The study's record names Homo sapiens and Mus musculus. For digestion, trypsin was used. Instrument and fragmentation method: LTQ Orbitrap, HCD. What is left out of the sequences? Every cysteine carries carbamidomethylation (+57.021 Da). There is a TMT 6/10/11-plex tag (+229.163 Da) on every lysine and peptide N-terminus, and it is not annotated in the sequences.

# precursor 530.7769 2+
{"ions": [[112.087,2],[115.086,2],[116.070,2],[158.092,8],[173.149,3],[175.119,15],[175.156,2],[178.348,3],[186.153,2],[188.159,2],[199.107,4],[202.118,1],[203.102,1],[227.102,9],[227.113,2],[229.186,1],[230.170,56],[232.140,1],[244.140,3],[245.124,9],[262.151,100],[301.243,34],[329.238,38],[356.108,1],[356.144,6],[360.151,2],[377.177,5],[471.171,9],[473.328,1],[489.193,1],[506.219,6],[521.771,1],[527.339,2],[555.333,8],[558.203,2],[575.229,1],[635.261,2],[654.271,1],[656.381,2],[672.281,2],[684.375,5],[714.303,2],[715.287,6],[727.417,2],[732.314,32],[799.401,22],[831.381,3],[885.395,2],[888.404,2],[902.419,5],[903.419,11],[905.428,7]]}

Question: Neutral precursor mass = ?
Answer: Mass (neutral) 1059.539 Da, computed as (m/z − 1.00728) × 2.

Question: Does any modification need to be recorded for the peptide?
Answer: No reportable modification.

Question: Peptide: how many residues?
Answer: Residue count: 7.

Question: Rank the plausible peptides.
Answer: VPEEDSR (very strong)

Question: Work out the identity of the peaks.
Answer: 175.119 y1 | 262.151 y2 | 377.177 y3 | 506.219 y4 | 635.261 y5 | 732.314 y6 | 329.238 b1 | 555.333 b3 | 684.375 b4 | 799.401 b5 | 158.092 y1-NH3 | 244.140 y2-H2O | 245.124 y2-NH3 | 360.151 y3-NH3 | 489.193 y4-NH3 | 714.303 y6-H2O | 715.287 y6-NH3 | 301.243 a1 | 527.339 a3 | 656.381 a4 | 521.771 p-H2O(2+) | 199.107 int. PE-CO | 227.102 int. PE | 356.144 int. PEE | 471.171 int. PEED | 558.203 int. PEEDS | 112.087 R-NH3 immonium | 230.170 cleaved tag

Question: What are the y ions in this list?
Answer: y1, y2, y3, y4, y5 and y6.

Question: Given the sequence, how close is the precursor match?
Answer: Calculation gives m/z 530.7772, hence an error of -0.7 ppm.

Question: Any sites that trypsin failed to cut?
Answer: Missed cleavages: none.